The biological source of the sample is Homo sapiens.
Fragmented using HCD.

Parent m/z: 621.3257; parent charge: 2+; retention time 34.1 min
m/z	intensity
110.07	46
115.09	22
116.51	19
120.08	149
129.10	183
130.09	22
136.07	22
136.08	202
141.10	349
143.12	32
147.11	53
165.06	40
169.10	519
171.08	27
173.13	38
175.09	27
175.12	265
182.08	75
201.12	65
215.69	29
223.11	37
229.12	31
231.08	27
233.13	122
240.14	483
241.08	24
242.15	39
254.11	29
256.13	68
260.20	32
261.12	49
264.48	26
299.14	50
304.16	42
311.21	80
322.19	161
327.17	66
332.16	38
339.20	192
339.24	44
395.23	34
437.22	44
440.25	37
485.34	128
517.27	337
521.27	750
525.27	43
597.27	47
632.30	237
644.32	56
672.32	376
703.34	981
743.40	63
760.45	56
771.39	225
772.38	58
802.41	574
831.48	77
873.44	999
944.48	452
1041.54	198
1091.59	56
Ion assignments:
internal PA-CO: 141.10
internal PA: 169.10
a2: 173.13
y1: 175.12
b2: 201.12
internal VE: 229.12
internal PAA: 240.14
internal AAV: 242.15
internal SPA: 256.13
y2: 304.16
internal SPAA: 327.17
internal PAAV: 339.20
y8²⁺: 437.22
b5: 440.25
y4: 517.27
y10²⁺: 521.27
internal PAAVAD: 525.27
y5: 632.30
y6: 703.34
y7: 802.41
y8: 873.44
y9: 944.48
y10: 1041.54
ID: LSPAAVADNVER (secure)
PTMs: none
Theoretical neutral mass: 1240.6412 Da
Precursor error: -3.5 ppm
Matched intensity: 71%
Bonds covered: 9 of 11
Source protein: Bifunctional arginine demethylase and lysyl-hydroxylase JMJD6 (JMJD6, Q6NYC1)
Protein's organism: Homo sapiens
Precursor neutral mass: 1240.637 Da
Residues whose order the peaks leave open: L1-S2, N9-V10